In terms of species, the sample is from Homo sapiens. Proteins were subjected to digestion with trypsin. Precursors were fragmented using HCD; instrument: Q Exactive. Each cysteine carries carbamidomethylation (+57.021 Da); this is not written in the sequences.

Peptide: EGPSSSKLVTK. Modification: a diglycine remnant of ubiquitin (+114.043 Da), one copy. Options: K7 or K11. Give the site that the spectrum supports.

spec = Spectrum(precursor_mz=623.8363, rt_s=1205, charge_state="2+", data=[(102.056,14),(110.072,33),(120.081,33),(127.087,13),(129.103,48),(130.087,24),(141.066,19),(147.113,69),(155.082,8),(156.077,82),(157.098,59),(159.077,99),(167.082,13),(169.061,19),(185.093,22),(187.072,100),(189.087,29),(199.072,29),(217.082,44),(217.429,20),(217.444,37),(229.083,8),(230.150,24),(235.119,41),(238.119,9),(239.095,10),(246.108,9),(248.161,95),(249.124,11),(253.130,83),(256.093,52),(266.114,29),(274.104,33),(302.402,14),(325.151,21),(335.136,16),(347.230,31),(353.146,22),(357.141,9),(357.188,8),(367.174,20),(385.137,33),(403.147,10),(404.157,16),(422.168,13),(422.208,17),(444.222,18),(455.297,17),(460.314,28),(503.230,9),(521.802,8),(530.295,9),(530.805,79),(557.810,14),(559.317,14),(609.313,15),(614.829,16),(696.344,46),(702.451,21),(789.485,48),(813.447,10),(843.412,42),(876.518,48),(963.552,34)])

The site of modification is K7; the peptide is EGPSSSK(gg)LVTK. A fit to y1 at 147.113, y2 at 248.161 and y3 at 347.230 is obtained with K7 and not with K11.

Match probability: 99%
Interpreted peaks: y1 (147.113), y2 (248.161), y3 (347.230), y4 (460.314), y5 (702.451), y6 (789.485), y7 (876.518), y8 (963.552), y9 2+ (530.805), y10 2+ (559.317), b2 (187.072), y1-H2O (129.103), y1-NH3 (130.087), y2-H2O (230.150), y9-H2O 2+ (521.802), b2-H2O (169.061), b3-H2O (266.114), b4-H2O (353.146), a1 (102.056), a2 (159.077), prec-H2O 2+ (614.829), int(GP-CO) (127.087), int(GP) (155.082), int(PS-CO) (157.098), int(PS-H2O) (167.082), int(PS) (185.093), int(K(gg)LV) (455.297), int(SSK(gg)L) (530.295)